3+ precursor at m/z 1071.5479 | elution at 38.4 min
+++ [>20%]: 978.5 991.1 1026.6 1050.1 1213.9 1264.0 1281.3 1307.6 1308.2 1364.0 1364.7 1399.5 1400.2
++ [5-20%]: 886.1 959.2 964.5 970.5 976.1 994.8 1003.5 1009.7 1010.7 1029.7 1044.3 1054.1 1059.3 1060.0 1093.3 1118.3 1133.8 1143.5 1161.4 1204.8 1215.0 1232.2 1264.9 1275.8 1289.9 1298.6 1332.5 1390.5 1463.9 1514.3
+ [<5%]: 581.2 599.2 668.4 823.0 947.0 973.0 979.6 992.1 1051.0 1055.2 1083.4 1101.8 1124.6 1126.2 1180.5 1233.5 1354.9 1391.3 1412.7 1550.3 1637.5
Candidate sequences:
- GQTQALSTC[+57.0215]TLAPLGEHQIIDGLGM[+15.9949]VDSKR - near certain
PTMs: carbamidomethylation on C9 and oxidation on M25
Calculated monoisotopic mass: 3211.5965 Da
Precursor error: +7.9 ppm
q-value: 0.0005
Protein match: Polyribonucleotide nucleotidyltransferase (pnp, A0A2T5IRH4)
Residues: 350-379
Protein's organism: Trichococcus patagoniensis
Precursor neutral mass: 3211.622 Da
Fragment annotation: y9 at 978.5; y16²⁺ at 886.1; y18²⁺ at 991.1; y19²⁺ at 1026.6; y20²⁺ at 1083.4; y21²⁺ at 1133.8; y22²⁺ at 1213.9; y23²⁺ at 1264.0; y24²⁺ at 1307.6; y25²⁺ at 1364.0; y26²⁺ at 1400.2; y27²⁺ at 1463.9; y28²⁺ at 1514.3; b6 at 599.2; b11 at 1161.4; b21²⁺ at 1118.3; b7-H2O at 668.4; b11-H2O at 1143.5; y9+i at 979.6

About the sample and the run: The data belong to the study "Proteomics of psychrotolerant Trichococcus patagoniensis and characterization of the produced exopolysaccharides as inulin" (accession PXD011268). Species of origin: Trichococcus patagoniensis. Sample conditions: strain: DSM 18806T; material: cells; treatment: growth at 30 °C; extract: French press lysate, in-gel tryptic digest; fraction: gel slice a. Peptides were produced with trypsin as the protease. The instrument in this experiment was LTQ Orbitrap; ions were fragmented by CID. MS2 resolution: low (0.5 m/z tolerance).